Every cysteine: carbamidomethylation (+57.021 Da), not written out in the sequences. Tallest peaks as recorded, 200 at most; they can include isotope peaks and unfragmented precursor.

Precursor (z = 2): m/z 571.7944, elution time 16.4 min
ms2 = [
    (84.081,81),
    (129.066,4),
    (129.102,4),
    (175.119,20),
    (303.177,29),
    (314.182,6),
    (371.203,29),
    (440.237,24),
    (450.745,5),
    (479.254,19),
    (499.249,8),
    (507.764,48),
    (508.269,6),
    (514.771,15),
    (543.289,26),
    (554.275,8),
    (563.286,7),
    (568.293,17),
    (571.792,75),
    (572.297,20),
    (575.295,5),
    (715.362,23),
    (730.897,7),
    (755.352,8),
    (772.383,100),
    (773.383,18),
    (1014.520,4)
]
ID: GAK[+114.0429]GFQHQR [very strong]
Monoisotopic mass: 1141.5741 Da
Mass error: +0.1 ppm
Matched intensity: 77%
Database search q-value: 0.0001
Protein: Prolow-density lipoprotein receptor-related protein 1 (Lrp1, Q91ZX7)
Residues: 4451-4459
Neutral mass: 1141.574 Da
Stretches of unproven order: none
Fragment annotation:
175.119  y1
303.177  y2
440.237  y3
568.293  y4
715.362  y5
772.383  y6
1014.520  y7
507.764  y7 2+
543.289  y8 2+
129.066  b2
371.203  b3
575.295  b5
755.352  y6-NH3
499.249  y7-NH3 2+
563.286  parent-NH3 2+
571.792  parent 2+
314.182  int(AK[+114.0429])
508.269  y7 2+ isotope
572.297  parent 2+ isotope
773.383  y6 isotope

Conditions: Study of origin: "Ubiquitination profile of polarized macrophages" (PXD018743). The sample originates from Mus musculus. Sample conditions: material: macrophages; treatment: lipopolysaccharide; extract: K-ε-GG ubiquitin remnant peptide enrichment. Proteolysis was carried out with trypsin. Setup: Q Exactive, HCD.